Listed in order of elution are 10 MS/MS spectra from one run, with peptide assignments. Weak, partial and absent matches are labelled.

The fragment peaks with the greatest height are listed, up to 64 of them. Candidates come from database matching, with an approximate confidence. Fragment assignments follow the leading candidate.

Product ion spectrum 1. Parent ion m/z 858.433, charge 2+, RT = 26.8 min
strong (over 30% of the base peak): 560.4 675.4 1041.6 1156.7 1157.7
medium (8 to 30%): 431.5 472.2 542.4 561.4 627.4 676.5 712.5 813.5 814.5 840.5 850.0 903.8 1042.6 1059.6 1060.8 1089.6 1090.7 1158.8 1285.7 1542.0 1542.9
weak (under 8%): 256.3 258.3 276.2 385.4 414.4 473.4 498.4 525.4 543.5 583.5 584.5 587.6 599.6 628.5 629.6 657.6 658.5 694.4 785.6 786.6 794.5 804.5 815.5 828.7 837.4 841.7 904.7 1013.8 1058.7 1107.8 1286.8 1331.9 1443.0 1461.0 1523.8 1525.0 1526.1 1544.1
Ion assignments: 431.5 [y3] | 560.4 [y4] | 675.4 [y5] | 804.5 [y6] | 1089.6 [y9] | 256.3 [b2] | 385.4 [b3] | 498.4 [b4] | 627.4 [b5] | 813.5 [b7] | 1041.6 [b9] | 1156.7 [b10] | 1285.7 [b11] | 1542.0 [b13] | 414.4 [y3-NH3] | 542.4 [y4-H2O] | 1523.8 [b13-H2O] | 543.5 [y4-H2O iso1] | 561.4 [y4 iso1] | 628.5 [b5 iso1] | 676.5 [y5 iso1] | 814.5 [b7 iso1] | 1042.6 [b9 iso1] | 1090.7 [y9 iso1] | 1157.7 [b10 iso1] | 1286.8 [b11 iso1] | 1542.9 [b13 iso1]
Peptide matches:
1. VRELEGEVEN[Deamidated]EQKR: high, 99%
Formula: C70H118N22O28; Calculated monoisotopic mass: 1714.8486 Da

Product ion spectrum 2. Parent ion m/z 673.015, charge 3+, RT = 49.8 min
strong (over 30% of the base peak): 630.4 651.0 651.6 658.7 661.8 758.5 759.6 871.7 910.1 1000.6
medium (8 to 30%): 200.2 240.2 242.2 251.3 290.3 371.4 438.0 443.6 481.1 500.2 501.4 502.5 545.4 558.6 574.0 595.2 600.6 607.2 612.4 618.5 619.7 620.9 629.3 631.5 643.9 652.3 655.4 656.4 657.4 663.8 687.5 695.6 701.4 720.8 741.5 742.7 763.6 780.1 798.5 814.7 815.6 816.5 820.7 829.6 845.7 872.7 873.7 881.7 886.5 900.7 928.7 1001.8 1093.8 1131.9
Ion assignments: 501.4 [y4] | 758.5 [y6] | 871.7 [y7] | 1000.6 [y8] | 200.2 [b2] | 629.3 [b5] | 886.5 [b7] | 574.0 [b9(2+)] | 815.6 [b13(2+)] | 242.2 [y2-H2O] | 612.4 [y5-H2O] | 741.5 [y6-NH3] | 500.2 [b4 or b8-H2O(2+)] | 502.5 [y4 iso1] | 872.7 [y7 iso1] | 1001.8 [y8 iso1]
Peptide matches:
1. AQK[Carbamidomethyl]DEEKMEIQEIQLK: very low, 30%
2. [Carbamidomethyl]-AQKDEEKMEIQEIQLK: very low, 25%
3. AQKD[Carbamidomethyl]EEKMEIQEIQLK: very low, 15%
4. other: very low, 30%
The fragments leave the site open.

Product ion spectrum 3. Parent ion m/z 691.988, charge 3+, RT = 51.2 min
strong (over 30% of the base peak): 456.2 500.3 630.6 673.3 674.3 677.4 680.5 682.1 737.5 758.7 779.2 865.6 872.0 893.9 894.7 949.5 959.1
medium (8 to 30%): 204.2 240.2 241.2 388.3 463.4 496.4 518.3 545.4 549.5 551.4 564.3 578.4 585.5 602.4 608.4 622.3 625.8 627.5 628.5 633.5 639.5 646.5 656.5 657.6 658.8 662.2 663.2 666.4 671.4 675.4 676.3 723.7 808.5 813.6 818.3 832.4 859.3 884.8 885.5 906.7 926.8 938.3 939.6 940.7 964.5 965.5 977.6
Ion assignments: none made
Peptide matches: unknown

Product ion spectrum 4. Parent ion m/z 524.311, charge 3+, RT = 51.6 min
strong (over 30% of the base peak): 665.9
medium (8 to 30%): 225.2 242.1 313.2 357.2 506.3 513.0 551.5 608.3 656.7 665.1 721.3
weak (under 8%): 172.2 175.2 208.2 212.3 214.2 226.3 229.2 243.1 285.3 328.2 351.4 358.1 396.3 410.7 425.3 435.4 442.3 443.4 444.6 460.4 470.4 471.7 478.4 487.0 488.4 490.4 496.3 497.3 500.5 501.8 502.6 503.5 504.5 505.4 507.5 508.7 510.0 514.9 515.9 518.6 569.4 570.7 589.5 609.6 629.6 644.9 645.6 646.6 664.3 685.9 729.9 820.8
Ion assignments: 501.8 [y8(2+)] | 551.5 [y9(2+)] | 608.3 [y10(2+)] | 665.9 [y11(2+)] | 242.1 [b2] | 357.2 [b3] | 470.4 [b4] | 225.2 [b2-NH3] | 214.2 [a2] | 656.7 [y11-H2O(2+) or y11-NH3(2+)] | 358.1 [b3 iso1]
Peptide matches:
1. LQDLVDKLQSK[Carbamidomethyl]VK: low, 45%
2. LQDLVDK[Carbamidomethyl]LQSKVK: very low, 25%
3. other: very low, 30%
The fragments leave the site open.

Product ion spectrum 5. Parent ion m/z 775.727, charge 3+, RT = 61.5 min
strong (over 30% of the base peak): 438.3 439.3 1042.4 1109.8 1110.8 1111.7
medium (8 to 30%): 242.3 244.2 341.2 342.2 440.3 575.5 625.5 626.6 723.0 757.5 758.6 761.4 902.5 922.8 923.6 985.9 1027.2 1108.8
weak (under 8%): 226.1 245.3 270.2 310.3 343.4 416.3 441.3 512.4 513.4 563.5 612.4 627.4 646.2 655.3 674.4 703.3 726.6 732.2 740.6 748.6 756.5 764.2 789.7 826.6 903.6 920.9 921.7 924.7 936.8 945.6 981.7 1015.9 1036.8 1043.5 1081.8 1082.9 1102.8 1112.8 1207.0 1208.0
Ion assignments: 416.3 [y3] | 674.4 [y5] | 902.5 [y7] | 921.7 [y15(2+)] | 985.9 [y16(2+)] | 1042.4 [y17(2+)] | 242.3 [b2] | 612.4 [b10(2+)] | 826.6 [b14(2+)] | 903.6 [y7 iso1]
Peptide matches:
1. LQLEETDHQ[Deamidated]KSILDEELQR: low, 50%
2. LQ[Deamidated]LEETDHQKSILDEELQR: very low, 15%
3. LQLEETDHQKSILDEELQR via the M+1 peak: very low, 5%
4. other: very low, 30%

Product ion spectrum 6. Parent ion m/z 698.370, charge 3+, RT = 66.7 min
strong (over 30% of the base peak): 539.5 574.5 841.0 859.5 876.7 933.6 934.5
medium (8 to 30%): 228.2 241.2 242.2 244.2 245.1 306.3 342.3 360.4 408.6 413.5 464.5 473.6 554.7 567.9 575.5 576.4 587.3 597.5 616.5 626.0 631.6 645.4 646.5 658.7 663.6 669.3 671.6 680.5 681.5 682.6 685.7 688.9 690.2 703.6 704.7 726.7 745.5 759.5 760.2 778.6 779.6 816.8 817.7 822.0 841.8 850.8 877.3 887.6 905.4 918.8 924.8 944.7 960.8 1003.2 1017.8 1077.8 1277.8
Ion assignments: 360.4 [y2] | 473.6 [y3] | 574.5 [y4] | 703.6 [y5] | 816.8 [y6] | 944.7 [y7] | 587.3 [y9(2+)] | 759.5 [y12(2+)] | 841.0 [y13(2+)] | 876.7 [y14(2+)] | 933.6 [y15(2+)] | 228.2 [b2] | 342.3 [b3] | 413.5 [b4] | 576.4 [b5] | 1277.8 [b11] | 817.7 [y6 iso1]
Peptide matches:
1. VKNAYEESLDQLETLK[Carbamidomethyl]R: medium, 70%
2. other: very low, 30%

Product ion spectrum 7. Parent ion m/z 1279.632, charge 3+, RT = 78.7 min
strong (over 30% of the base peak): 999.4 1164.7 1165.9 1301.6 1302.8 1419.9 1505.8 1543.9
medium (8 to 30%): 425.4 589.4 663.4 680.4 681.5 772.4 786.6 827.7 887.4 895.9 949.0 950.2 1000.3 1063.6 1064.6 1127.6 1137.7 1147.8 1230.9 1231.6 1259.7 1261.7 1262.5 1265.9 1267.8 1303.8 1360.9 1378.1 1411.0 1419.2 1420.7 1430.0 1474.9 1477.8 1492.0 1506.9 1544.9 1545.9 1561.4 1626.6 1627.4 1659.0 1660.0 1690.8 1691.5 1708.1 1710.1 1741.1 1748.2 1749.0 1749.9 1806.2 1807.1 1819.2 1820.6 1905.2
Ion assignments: 425.4 [y3] | 786.6 [y6] | 1063.6 [y8] | 1164.7 [y9] | 1301.6 [y10] | 1430.0 [y11] | 1543.9 [y12] | 1659.0 [y13] | 1806.2 [y14] | 1905.2 [y15] | 1230.9 [y20(2+)] | 1419.9 [y23(2+)] | 1505.8 [y25(2+)] | 827.7 [b7] | 999.4 [b9] | 1147.8 [b20(2+)] | 1411.0 [y23-H2O(2+)] | 1000.3 [b9 iso1] | 1064.6 [y8 iso1] | 1165.9 [y9 iso1] | 1302.8 [y10 iso1] | 1544.9 [y12 iso1] | 1660.0 [y13 iso1]
Peptide matches:
1. NNIDKLEGDHQLIQ[Deamidated]EALVFDNKHTNYTMEHIR: low, 55%
2. NNIDKLEGDHQ[Deamidated]LIQEALVFDNKHTNYTMEHIR: very low, 20%
3. NNIDKLEGDHQLIQEALVFDN[Deamidated]KHTNYTMEHIR: very low, 10%
4. other: very low, 15%
The fragments leave the site open.
Species: Mus musculus

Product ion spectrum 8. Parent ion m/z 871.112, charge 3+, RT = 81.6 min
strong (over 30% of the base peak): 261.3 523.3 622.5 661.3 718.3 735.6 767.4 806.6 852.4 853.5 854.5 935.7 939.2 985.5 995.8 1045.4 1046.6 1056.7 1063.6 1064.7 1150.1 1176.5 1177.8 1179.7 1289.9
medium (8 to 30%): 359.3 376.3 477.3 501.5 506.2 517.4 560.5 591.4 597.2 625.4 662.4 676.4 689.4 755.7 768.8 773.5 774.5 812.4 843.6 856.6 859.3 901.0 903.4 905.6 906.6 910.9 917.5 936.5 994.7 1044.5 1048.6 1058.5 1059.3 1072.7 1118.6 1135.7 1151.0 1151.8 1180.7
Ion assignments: 261.3 [y2] | 376.3 [y3] | 523.3 [y4] | 622.5 [y5] | 735.6 [y6] | 806.6 [y7] | 935.7 [y8] | 1063.6 [y9] | 1289.9 [y11] | 1135.7 [y19(2+)] | 718.3 [b12(2+)] | 517.4 [b13(3+)] | 903.4 [b15(2+)] | 939.2 [b16(2+)] | 995.8 [b17(2+)] | 1045.4 [b18(2+)] | 1118.6 [b19(2+)] | 1176.5 [b20(2+)] | 359.3 [y3-NH3] | 625.4 [b5-H2O] | 936.5 [y8 iso1] | 1064.7 [y9 iso1]
Peptide matches:
1. NNIDK[Carboxymethyl]LEGDHQLIQEALVFDNK: very low, 35%
2. other: medium, 65%

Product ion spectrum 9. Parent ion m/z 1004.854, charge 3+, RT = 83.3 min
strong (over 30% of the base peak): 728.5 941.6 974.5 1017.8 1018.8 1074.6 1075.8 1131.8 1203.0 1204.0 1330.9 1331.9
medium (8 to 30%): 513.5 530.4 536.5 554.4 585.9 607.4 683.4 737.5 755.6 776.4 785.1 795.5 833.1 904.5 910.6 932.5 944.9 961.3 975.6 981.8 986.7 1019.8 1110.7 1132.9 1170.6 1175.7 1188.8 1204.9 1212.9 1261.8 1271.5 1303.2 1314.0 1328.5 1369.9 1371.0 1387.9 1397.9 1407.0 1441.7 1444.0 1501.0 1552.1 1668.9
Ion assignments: 536.5 [y5] | 607.4 [y6] | 1017.8 [y10] | 1131.8 [y11] | 1203.0 [y12] | 1330.9 [y13] | 1444.0 [y14] | 941.6 [b17(2+)] | 513.5 [b4-H2O] | 795.5 [b7-H2O] | 833.1 [b15-H2O(2+)] | 1018.8 [y10 iso1] | 1132.9 [y11 iso1] | 1331.9 [y13 iso1]
Peptide matches:
1. K[Carboxymethyl]DQTPGKGTLEDQIIQANPALEAFGNAK: very low, 20%
2. KDQTPGK[Carboxymethyl]GTLEDQIIQANPALEAFGNAK: very low, 15%
3. other: medium, 65%
The fragments leave the site open.

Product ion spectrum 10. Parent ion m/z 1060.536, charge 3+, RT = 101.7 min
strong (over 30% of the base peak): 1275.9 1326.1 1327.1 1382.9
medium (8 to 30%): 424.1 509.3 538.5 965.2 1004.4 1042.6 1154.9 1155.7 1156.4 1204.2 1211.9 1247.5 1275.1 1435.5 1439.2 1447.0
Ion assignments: 538.5 [y4] | 1154.9 [y18(2+)] | 1211.9 [y19(2+)] | 1247.5 [y20(2+)] | 1275.9 [y21(2+)] | 1326.1 [y22(2+)] | 1382.9 [y23(2+)] | 1447.0 [y24(2+)] | 965.2 [y24(3+)] | 1435.5 [b25(2+)]
Peptide matches:
1. SSIQITGALEDQMNQLKQYEHNIIN[Deamidated]YK: very low, 15%
2. SSIQITGALEDQMNQLKQYEHNIINYK via the M+1 peak: very low, 15%
3. SSIQITGALEDQMNQLKQYEHN[Deamidated]IINYK: very low, 15%
4. SSIQITGALEDQMN[Deamidated]QLKQYEHNIINYK: very low, 15%
5. other: low, 40%

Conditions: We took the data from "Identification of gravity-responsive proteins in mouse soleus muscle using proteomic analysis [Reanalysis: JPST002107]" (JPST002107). Species sampled: Mus musculus. Proteomic study of mouse soleus muscle under altered gravity (spaceflight, hypergravity and hindlimb unloading) to find gravity-responsive proteins linked to muscle and bone loss. Muscles from male C57BL/6J mice were analysed against matched controls, and soluble and insoluble protein fractions appear to have been measured separately. Protease for the digest: trypsin. Fragmentation by CID; spectra measured on LTQ Orbitrap Elite. Fragments were measured at unit resolution, so match them within 0.5 m/z.